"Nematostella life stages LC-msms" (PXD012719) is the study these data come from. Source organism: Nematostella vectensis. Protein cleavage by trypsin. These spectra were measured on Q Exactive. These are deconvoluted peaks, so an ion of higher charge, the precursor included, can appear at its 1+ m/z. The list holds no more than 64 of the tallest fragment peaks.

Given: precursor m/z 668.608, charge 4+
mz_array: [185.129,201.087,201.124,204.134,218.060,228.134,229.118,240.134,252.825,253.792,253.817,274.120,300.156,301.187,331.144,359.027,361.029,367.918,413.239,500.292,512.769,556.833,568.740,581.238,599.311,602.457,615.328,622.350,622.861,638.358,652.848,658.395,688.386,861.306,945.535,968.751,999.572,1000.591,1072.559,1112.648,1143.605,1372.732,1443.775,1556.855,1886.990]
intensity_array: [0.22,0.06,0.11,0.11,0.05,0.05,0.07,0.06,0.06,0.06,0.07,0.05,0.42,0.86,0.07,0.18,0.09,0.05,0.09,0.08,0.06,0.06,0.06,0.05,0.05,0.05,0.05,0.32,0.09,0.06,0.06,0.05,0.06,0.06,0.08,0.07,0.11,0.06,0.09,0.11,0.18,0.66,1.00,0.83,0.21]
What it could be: {"AIDIWSVGC(+57.02)ILAEMLANRPLFPGK": "confident"}
Modified residues: carbamidomethylation on C9 | Chemical formula: C122H195N31O32S2 | Calculated mass: 2670.4026 Da | Share of listed intensity explained: 77% | Backbone bonds with an ion: 14 of 23 | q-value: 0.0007 | Source protein: Mitogen-activated protein kinase (NEMVEDRAFT_v1g116697, A7SFQ0) | Species: Nematostella vectensis | Precursor neutral mass: 2670.403 Da
What each peak is: {"b2+": 185.13, "internal-AE": 201.09, "internal-ID-CO": 201.12, "y2+": 204.13, "internal-GC(+57.02)": 218.06, "internal-ID": 229.12, "internal-WS": 274.12, "b3+": 300.16, "y3+": 301.19, "internal-GC(+57.02)I": 331.14, "b4+": 413.24, "y9++": 500.29, "y10++": 556.83, "b5+": 599.31, "y11++": 622.35, "y6+": 658.40, "y9+": 999.57, "y10+": 1112.65, "y12+": 1372.73, "y13+": 1443.78, "y14+": 1556.86, "y17+": 1886.99}